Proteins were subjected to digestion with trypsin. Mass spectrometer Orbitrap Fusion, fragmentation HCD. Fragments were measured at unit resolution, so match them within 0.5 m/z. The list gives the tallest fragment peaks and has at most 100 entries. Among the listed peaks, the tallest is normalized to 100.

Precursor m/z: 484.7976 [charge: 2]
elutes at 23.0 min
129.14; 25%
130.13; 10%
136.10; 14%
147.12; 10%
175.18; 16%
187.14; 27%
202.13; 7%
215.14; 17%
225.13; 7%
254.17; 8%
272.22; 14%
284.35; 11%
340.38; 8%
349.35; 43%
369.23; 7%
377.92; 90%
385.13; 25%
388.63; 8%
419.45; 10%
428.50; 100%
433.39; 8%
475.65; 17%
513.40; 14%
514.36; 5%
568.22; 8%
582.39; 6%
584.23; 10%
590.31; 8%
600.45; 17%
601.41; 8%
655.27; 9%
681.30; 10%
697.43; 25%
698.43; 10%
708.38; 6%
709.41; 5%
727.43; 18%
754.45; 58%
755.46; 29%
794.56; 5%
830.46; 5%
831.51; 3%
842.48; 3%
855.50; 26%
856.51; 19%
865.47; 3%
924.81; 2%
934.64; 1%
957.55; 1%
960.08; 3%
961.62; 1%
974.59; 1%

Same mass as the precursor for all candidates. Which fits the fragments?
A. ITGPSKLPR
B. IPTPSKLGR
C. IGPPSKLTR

Choose A, ITGPSKLPR. For the b and y ions, the match counts are 15 for A, 5 for B and 4 for C.

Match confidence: 0.99
Fragment ions: [(175.18, "y1"), (385.13, "y3"), (513.40, "y4"), (600.45, "y5"), (754.45, "y7"), (377.92, "y7 2+"), (855.50, "y8"), (428.50, "y8 2+"), (215.14, "b2"), (369.23, "b4"), (584.23, "b6"), (794.56, "b8"), (582.39, "y5-H2O"), (419.45, "y8-H2O 2+"), (187.14, "a2"), (254.17, "b3-H2O or y2-H2O"), (272.22, "y2 or b3"), (349.35, "y6 2+ or b7 2+"), (697.43, "y6 or b7"), (475.65, "precursor-H2O 2+"), (514.36, "y4 isotope"), (601.41, "y5 isotope"), (755.46, "y7 isotope")]